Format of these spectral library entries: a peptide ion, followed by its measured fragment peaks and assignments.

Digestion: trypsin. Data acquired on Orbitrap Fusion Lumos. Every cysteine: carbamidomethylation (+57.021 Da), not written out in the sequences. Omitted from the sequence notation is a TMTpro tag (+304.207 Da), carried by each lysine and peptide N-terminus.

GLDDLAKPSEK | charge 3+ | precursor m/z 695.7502
{226.819, 15}
{230.170, 15}
{233.179, 7}
{305.215, 14} intact tag
{362.236, 5} b1+
{388.288, 14}
{451.321, 15} y1+
{475.320, 7} b2+
{580.362, 7} y2+
{590.347, 20} b3+
{598.879, 11} y5++
{634.396, 7} y6++
{647.405, 13}
{661.402, 53} b7++
{667.393, 8} y3+
{690.938, 16} y7++
{705.373, 35} b4+
{746.437, 4} y4-H2O+
{748.452, 10} y8++
{763.446, 5}
{764.447, 100} y4+
{805.967, 4} y9++
{817.966, 7} b10++
{818.460, 19} b5+
{889.494, 19} b6+
{891.019, 8}
{906.523, 10}
{928.540, 8}
{962.556, 64}
{964.557, 33}
{965.562, 54}
{1160.663, 14}
{1164.666, 8}
{1166.678, 13}
{1196.757, 5} y5+
{1321.800, 7} b7+
{1762.965, 19}
{1770.979, 14}
{1774.998, 19}
{1776.998, 15}
Posterior probability: 99%

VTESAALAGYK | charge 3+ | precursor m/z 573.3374
{136.075, 11} immonium Y
{157.133, 5} AL-CO internal
{185.128, 5} AL internal
{226.826, 9}
{230.170, 4}
{233.179, 3}
{242.149, 2} LAG internal
{305.214, 6} intact tag
{307.695, 4} y2++
{343.195, 5} SAAL internal
{352.200, 40}
{361.206, 11}
{387.719, 46}
{396.724, 15}
{404.283, 22} b1+
{423.238, 2}
{432.243, 11}
{450.315, 2}
{451.320, 62} y1+
{487.321, 3} b2-H2O+
{488.783, 2}
{505.330, 10} b2+
{614.383, 29} y2+
{634.373, 19} b3+
{670.402, 2}
{671.404, 76} y3+
{703.393, 41} b4-H2O+
{721.404, 33} b4+
{742.441, 33} y4+
{764.447, 4} a5+
{774.431, 10} b5-H2O+
{792.441, 51} b5+
{835.481, 5} a6+
{845.468, 4} b6-H2O+
{855.527, 4} y5+
{862.473, 2}
{863.478, 100} b6+
{976.561, 4} b7+
{985.478, 2}
{1104.617, 2} b9+
Posterior probability: 99%